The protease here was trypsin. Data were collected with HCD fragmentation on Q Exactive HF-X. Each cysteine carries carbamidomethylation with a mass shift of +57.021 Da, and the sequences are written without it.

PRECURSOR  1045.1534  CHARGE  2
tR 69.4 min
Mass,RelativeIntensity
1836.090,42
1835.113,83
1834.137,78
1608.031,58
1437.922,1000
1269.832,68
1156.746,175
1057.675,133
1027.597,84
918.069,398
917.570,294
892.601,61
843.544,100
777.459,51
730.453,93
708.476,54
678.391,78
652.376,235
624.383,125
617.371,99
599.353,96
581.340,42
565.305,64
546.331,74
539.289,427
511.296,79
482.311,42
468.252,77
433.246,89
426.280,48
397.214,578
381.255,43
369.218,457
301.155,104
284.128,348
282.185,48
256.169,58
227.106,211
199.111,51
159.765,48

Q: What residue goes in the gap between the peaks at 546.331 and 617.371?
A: The interval measures 71.040 and matches alanine (A), residue mass 71.037.

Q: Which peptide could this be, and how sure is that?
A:
  AAIPEGLPAIVTIILALGTQK (99%)

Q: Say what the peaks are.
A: 199.11 (int. PE-CO); 227.11 (int. PE); 256.17 (b3); 282.19 (int. AIP); 284.13 (int. PEG); 381.26 (int. PAIV); 397.21 (int. IPEG); 433.25 (y4); 511.30 (a6); 539.29 (b6); 546.33 (y5); 565.31 (int. PEGLPA); 599.35 (y6-H2O); 617.37 (y6); 624.38 (a7); 652.38 (b7); 730.45 (y7); 843.54 (y8); 917.57 (y18++); 918.07 (y18++ 13C); 1057.68 (y10); 1156.75 (y11); 1269.83 (y12); 1437.92 (y14); 1608.03 (y16); 1834.14 (y18)

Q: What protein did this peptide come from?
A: P-type Ca(2+) transporter (RAK27_10050, A0AAW9K9P9, Carnobacterium maltaromaticum), residues 286 to 306.

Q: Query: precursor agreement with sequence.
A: Theoretical m/z = 1045.1352, thus error = +17.4 ppm.

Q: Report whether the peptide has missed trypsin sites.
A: There are none.